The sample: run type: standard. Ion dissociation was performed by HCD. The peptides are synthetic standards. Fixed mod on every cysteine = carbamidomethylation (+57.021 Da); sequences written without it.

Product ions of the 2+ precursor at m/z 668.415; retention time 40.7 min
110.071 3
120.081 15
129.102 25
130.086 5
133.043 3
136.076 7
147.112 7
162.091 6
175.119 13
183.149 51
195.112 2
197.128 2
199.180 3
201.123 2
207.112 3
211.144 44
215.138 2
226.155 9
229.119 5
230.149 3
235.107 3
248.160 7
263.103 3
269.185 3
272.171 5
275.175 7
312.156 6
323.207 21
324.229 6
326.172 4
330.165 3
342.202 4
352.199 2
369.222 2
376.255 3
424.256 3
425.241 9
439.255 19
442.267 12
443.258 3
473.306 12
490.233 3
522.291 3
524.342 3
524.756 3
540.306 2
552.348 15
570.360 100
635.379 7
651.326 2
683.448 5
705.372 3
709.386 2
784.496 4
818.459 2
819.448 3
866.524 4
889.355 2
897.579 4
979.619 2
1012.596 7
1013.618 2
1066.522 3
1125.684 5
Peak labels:
* 129.102 = y(1)-H2O+
* 130.086 = y(1)-NH3+
* 147.112 = y(1)+
* 183.149 = a(2)+
* 195.112 = PP internal
* 197.128 = LT-H2O internal
* 201.123 = ID-CO internal
* 211.144 = b(2)+
* 215.138 = LT internal
* 226.155 = PK internal
* 229.119 = ID internal
* 230.149 = y(2)-H2O+
* 248.160 = y(2)+
* 312.156 = DLT-H2O internal
* 323.207 = PPK internal
* 324.229 = b(3)+
* 330.165 = DLT internal
* 342.202 = LID internal
* 376.255 = y(3)+
* 424.256 = PPKT internal
* 439.255 = b(4)+
* 473.306 = y(4)+
* 524.342 = a(5)+
* 552.348 = b(5)+
* 570.360 = y(5)+
* 635.379 = b(6)-H2O+
* 683.448 = y(6)+
* 784.496 = y(7)+
* 897.579 = y(8)+
* 1012.596 = y(9)+
* 1125.684 = y(10)+
First choice: PLIDLTIPPKTK, probability 0.99
Modifications: none | Theoretical neutral mass: 1334.8173 Da | Residues the ladder does not order: P1-L2